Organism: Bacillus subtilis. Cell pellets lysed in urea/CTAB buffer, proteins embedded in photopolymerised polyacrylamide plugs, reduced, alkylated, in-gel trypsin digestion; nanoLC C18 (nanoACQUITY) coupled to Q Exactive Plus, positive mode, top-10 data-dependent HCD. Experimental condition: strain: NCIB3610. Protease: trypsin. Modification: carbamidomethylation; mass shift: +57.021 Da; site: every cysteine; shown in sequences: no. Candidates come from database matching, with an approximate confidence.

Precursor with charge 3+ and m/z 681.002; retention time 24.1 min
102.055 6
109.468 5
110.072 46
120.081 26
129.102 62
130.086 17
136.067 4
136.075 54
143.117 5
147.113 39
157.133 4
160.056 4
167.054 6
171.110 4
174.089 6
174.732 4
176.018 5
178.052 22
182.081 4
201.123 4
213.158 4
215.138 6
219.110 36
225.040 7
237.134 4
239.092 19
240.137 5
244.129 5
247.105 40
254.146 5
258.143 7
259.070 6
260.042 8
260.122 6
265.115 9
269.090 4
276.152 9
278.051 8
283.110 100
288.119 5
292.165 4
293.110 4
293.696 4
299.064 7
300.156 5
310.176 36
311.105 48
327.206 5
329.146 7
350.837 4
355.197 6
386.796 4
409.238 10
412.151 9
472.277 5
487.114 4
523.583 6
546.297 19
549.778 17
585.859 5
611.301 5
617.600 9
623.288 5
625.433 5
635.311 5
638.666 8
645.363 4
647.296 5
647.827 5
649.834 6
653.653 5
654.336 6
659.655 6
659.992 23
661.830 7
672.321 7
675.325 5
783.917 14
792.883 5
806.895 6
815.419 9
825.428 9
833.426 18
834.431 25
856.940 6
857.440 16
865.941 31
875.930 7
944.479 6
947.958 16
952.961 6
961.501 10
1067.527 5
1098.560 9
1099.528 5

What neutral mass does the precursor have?
2039.984 Da = 3 × (m/z − 1.00728).

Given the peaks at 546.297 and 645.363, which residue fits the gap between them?
Taking the difference yields 99.066, in agreement with valine (V), residue mass 99.068.

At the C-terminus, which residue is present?
K, that is, lysine.

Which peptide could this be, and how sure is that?
M(ox)YTGTILM(ox)HQTSVHVYK
Estimated confidence: confident, 99%

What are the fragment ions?
147.11 -> y1, 310.18 -> y2, 409.24 -> y3, 546.30 -> y4, 645.36 -> y5, 961.50 -> y8, 1098.56 -> y9, 549.78 -> y9(2+), 815.42 -> y14(2+), 865.94 -> y15(2+), 311.11 -> b2, 412.15 -> b3, 947.96 -> b16(2+), 129.10 -> y1-18, 130.09 -> y1-17, 292.17 -> y2-18, 944.48 -> y8-17, 806.90 -> y14-17(2+), 856.94 -> y15-18(2+), 857.44 -> y15-17(2+), 247.11 -> b2-64, 283.11 -> a2, 675.33 -> precursor-17(3+), 215.14 -> int(TI), 237.13 -> int(VH), 260.12 -> int(TGT), 265.12 -> int(YT), 110.07 -> imm(H), 136.08 -> imm(Y)

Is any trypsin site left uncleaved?
Missed cleavages: none.